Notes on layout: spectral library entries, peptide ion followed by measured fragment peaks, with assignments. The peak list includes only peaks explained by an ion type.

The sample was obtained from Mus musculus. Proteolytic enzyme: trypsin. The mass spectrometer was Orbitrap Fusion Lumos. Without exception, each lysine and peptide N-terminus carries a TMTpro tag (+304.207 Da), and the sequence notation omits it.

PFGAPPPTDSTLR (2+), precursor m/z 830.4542
mz:983.514 int:1000 y9 | mz:476.282 int:758 y4 | mz:677.393 int:701 b4 | mz:606.356 int:370 b3 | mz:305.214 int:320 cleaved tag | mz:175.118 int:257 y1 | mz:649.398 int:243 a4 | mz:1111.569 int:212 y11
mz:966.490 int:181 y9-NH3 | mz:886.462 int:173 y8 | mz:1054.551 int:165 y10 | mz:549.335 int:159 b2 | mz:508.239 int:145 int(PPPTD) | mz:1258.642 int:114 y12 | mz:521.340 int:109 a2 | mz:965.503 int:73 y9-H2O
mz:789.409 int:64 y7 | mz:869.439 int:55 y8-NH3 | mz:288.203 int:49 y2 | mz:1184.622 int:49 b9 | mz:411.187 int:42 int(PPTD)
Certainty: firm

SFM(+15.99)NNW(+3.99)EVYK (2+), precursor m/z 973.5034
mz:451.320 int:1000 y1 | mz:614.383 int:721 y2 | mz:305.214 int:681 cleaved tag | mz:392.246 int:565 b1 | mz:1169.554 int:506 b7-CH4SO | mz:539.315 int:421 b2 | mz:511.321 int:402 a2 | mz:1268.621 int:384 b8-CH4SO
mz:713.451 int:352 y3 | mz:850.438 int:248 b5-CH4SO | mz:1040.511 int:226 b6-CH4SO | mz:1015.544 int:150 y5-NH3 | mz:1431.687 int:147 b9-CH4SO | mz:1032.565 int:129 y5 | mz:842.495 int:126 y4 | mz:1233.556 int:126 b7
mz:914.431 int:123 b5 | mz:364.251 int:120 a1
Certainty: good

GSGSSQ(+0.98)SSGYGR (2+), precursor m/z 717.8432
mz:626.289 int:1000 y6 | mz:175.118 int:676 y1 | mz:305.214 int:416 cleaved tag | mz:1040.481 int:398 b9 | mz:136.075 int:385 immonium Y | mz:1073.448 int:360 y11 | mz:215.113 int:285 y2-NH3 | mz:809.393 int:264 b6
mz:986.419 int:243 y10 | mz:680.352 int:231 b5 | mz:662.346 int:219 b5-H2O | mz:158.092 int:215 y1-NH3 | mz:435.199 int:201 y4-NH3 | mz:983.457 int:191 b8 | mz:449.266 int:187 b2 | mz:842.361 int:170 y8
mz:362.236 int:159 b1 | mz:452.224 int:154 y4 | mz:1243.532 int:149 b11-NH3
Certainty: firm

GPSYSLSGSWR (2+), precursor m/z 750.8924
mz:175.119 int:1000 y1 | mz:1139.547 int:785 y10 | mz:362.236 int:665 b1 | mz:796.417 int:509 b5 | mz:305.214 int:444 cleaved tag | mz:159.092 int:402 immonium W | mz:344.172 int:304 y2-NH3 | mz:709.385 int:251 b4
mz:909.499 int:225 b6 | mz:955.465 int:218 y8 | mz:792.402 int:218 y7 | mz:505.251 int:212 y4 | mz:546.321 int:209 b3 | mz:158.092 int:195 y1-NH3 | mz:592.285 int:191 y5 | mz:778.406 int:168 b5-H2O
mz:1053.555 int:166 b8 | mz:361.198 int:158 y2 | mz:681.391 int:152 a4 | mz:705.368 int:149 y6 | mz:996.531 int:141 b7
Certainty: firm